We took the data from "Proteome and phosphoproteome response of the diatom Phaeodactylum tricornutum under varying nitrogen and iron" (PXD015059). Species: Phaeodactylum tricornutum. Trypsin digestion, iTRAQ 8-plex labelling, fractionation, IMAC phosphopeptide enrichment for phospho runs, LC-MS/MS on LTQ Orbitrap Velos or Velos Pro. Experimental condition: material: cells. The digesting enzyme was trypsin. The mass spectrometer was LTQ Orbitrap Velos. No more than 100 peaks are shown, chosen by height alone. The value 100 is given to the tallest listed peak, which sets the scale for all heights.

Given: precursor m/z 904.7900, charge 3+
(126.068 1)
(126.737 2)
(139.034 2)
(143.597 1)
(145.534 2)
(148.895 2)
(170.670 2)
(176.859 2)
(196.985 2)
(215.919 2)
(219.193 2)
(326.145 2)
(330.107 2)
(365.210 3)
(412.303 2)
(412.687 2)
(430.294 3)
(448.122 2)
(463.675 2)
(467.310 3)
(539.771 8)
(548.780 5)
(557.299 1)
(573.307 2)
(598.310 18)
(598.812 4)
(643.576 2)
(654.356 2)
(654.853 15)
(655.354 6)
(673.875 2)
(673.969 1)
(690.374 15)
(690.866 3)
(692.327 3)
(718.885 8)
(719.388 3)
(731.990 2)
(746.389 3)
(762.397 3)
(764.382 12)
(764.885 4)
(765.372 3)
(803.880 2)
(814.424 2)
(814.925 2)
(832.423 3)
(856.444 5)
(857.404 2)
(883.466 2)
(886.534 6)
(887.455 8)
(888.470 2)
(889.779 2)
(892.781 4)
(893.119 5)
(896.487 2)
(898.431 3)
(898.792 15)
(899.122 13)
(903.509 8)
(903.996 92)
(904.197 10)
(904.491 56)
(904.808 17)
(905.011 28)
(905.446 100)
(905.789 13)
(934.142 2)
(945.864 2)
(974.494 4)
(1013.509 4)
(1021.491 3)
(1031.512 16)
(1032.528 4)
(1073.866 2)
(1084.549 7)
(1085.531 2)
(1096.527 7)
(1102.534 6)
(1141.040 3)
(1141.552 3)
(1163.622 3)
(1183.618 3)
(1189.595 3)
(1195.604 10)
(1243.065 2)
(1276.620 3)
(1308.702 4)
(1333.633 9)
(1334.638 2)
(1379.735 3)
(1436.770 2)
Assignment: (itraq8)-DVLM(ox)TSEVLAGSSAGSPQTTLDGR
How sure: 0.90
Alternatives: none in contention
Modifications: an iTRAQ 8-plex tag on the N-terminus and oxidation on M4; Theoretical neutral mass: 2711.3590 Da; Mass error: -4.0 ppm; Bonds covered: 9 of 23; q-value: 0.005; Species: Phaeodactylum tricornutum; Specificity: one end was not made by the enzyme
Identified fragments: y8 (887.455), y9 (974.494), y10 (1031.512), y11 (1102.534), y12 (1189.595), y13 (1276.620), y14 (1333.633), b8 (1195.604), b9 (1308.702), b10 (1379.735), b11 (1436.770), y10-H2O (1013.509), y11-H2O (1084.549), y11-NH3 (1085.531), b6-CH4SO (903.509), prec-CH4SO^3 (883.466), prec-H2O^3 (898.792), prec-H2O^3 M+1 (899.122), y14 M+1 (1334.638)